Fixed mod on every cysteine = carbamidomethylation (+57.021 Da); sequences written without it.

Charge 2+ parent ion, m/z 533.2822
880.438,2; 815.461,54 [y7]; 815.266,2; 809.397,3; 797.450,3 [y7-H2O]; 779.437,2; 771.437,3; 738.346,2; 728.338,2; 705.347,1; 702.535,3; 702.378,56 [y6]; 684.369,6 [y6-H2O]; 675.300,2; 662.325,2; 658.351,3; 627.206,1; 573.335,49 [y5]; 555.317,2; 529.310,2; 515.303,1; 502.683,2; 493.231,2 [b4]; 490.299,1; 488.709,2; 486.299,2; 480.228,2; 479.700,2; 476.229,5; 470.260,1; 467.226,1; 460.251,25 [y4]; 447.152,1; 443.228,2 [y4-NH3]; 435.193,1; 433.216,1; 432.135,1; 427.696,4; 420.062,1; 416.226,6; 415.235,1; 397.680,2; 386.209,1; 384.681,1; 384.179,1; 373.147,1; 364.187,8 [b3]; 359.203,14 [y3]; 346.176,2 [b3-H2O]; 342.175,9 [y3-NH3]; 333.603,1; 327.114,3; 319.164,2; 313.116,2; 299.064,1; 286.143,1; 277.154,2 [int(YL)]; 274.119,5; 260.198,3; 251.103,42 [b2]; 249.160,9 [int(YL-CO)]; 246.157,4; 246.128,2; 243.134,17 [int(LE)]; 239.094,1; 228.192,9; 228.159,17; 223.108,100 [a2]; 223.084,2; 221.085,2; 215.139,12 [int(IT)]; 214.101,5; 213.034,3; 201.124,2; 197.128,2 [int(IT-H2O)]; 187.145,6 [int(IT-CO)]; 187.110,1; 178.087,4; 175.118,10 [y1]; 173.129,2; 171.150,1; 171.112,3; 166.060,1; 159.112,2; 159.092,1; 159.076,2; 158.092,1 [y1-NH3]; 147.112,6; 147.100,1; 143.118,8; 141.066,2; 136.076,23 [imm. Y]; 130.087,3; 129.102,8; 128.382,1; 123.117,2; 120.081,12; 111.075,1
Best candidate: SYLEITPSR
Reliability: firm, 99%
PTMs: none
Calculated monoisotopic mass: 1064.5502 Da
Error: -0.4 ppm
Matched intensity: 69%
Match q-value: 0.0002
Protein: Inter-alpha-trypsin inhibitor heavy chain H5 (ITIH5, Q86UX2)
Location: 754-762
Protein's organism: Homo sapiens

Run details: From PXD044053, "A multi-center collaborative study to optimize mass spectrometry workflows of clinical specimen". Source species: Homo sapiens. Proteins were subjected to digestion with trypsin. Fragmented using HCD.